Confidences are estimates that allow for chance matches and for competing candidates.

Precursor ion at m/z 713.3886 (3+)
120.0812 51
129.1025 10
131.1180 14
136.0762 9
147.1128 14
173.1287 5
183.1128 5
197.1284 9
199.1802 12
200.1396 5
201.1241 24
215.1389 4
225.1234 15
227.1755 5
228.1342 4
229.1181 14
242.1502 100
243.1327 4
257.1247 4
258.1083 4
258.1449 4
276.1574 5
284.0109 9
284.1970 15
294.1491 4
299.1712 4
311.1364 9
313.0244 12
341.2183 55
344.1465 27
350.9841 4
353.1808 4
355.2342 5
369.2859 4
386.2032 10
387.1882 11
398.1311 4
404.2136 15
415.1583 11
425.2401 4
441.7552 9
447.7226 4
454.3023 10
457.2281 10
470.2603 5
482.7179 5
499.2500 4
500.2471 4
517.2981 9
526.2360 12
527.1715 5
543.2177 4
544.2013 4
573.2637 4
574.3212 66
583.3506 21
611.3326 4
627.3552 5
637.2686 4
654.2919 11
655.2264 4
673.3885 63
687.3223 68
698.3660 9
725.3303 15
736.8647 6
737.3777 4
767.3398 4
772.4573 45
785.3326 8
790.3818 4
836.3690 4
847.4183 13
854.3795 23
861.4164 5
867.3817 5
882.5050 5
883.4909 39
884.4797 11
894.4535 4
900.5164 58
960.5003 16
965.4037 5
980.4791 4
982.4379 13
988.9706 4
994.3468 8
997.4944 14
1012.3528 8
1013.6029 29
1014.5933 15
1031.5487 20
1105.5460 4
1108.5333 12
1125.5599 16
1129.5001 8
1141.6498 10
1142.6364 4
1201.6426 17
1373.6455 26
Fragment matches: 147.1128 y1 | 276.1574 y2 | 404.2136 y3 | 517.2981 y4 | 574.3212 y5 | 673.3885 y6 | 772.4573 y7 | 900.5164 y8 | 1013.6029 y9 | 1141.6498 y10 | 242.1502 b2 | 341.2183 b3 | 454.3023 b4 | 583.3506 b5 | 698.3660 b6 | 997.4944 b9 | 1125.5599 b10 | 129.1025 y1-H2O | 258.1449 y2-H2O | 386.2032 y3-H2O | 387.1882 y3-NH3 | 882.5050 y8-H2O | 883.4909 y8-NH3 | 441.7552 y8-H2O 2+ | 225.1234 b2-NH3 | 737.3777 b7-H2O | 1108.5333 b10-NH3 | 200.1396 int(QV-CO) | 215.1389 int(LE-CO) | 228.1342 int(QV) | 243.1327 int(LE) | 257.1247 int(QQ) | 258.1083 int(QE) | 299.1712 int(GLQ) | 415.1583 int(DGNQ) | 457.2281 int(VLED) | 470.2603 int(QVLE)
Rank 1: LQVLEDGNQQIQVVGLQEK - very high
Mods: none | Formula: C92H156N26O32 | Mass error: +2.8 ppm | Matched intensity: 53% | Bonds covered: 15 of 18 | Organism: Homo sapiens | Observed mass: 2137.144 Da | Residues the ladder does not order: L1-Q2, G7-Q9

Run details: The sample material stems from Homo sapiens. Digestion protease: trypsin. The peptide ions were fragmented by HCD.